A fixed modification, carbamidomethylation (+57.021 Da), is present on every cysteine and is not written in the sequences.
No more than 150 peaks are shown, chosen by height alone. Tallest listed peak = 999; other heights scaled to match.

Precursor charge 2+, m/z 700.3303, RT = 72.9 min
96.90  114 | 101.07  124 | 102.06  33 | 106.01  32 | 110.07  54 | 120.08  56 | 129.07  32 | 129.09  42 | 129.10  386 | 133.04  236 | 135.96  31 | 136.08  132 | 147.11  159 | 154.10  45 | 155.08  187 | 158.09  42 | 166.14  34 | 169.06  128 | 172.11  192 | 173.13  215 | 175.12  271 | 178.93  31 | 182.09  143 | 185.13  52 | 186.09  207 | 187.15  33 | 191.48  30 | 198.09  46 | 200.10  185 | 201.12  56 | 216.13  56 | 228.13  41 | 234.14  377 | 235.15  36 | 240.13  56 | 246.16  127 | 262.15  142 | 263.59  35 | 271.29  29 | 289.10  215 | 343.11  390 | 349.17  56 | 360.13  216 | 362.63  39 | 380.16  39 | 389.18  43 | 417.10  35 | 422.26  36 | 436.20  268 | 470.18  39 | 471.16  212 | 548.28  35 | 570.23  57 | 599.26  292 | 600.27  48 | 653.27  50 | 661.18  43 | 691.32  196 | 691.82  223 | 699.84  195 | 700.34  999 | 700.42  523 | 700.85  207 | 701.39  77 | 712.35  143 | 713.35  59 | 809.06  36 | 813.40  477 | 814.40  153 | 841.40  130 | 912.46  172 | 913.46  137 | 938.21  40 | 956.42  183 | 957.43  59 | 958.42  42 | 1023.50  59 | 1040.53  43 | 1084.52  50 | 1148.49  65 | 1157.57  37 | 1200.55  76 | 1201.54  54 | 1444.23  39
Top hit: QACQVTLYSDSK (0.99)
Mods: only the fixed ones | Mass error: +0.8 ppm | Matched intensity: 55% | Cleavages seen: 10 of 11 | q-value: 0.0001 | Neutral mass: 1398.646 Da | Residues whose order the peaks leave open: Q1-A2
Annotated peaks: a1 (101.07), y1-H2O (129.10), imm. C(cam) (133.04), imm. Y (136.08), y1 (147.11), a2 (172.11), internal-VT-CO (173.13), b2-H2O (182.09), b2 (200.10), internal-VT (201.12), y2-H2O (216.13), internal-QV (228.13), y2 (234.14), y2 isotope (235.15), internal-CQ (289.10), b3-NH3 (343.11), y3 (349.17), b3 (360.13), y4 (436.20), b4-H2O (470.18), b4-NH3 (471.16), b5-NH3 (570.23), y5 (599.26), y5 isotope (600.27), precursor-H2O²⁺ (691.32), precursor-NH3²⁺ (691.82), y6 (712.35), y6 isotope (713.35), y7 (813.40), y7 isotope (814.40), y8 (912.46), y8 isotope (913.46), y9-NH3 (1023.50), y9 (1040.53), b10-H2O (1148.49), y10 (1200.55), y10 isotope (1201.54)

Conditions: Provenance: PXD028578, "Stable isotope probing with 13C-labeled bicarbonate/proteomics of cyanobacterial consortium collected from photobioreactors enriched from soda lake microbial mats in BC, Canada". Sample details: organism: cyanobacterial consortium (Candidatus Phormidium alkaliphilum with heterotrophic bacteria); material: cell pellet; treatment: 13C-bicarbonate (2% 13C); setting: stirred photobioreactor, 16:8 h light:dark. Proteins were cut into peptides with trypsin. Peptides were fragmented with HCD and the spectra were recorded on Q Exactive.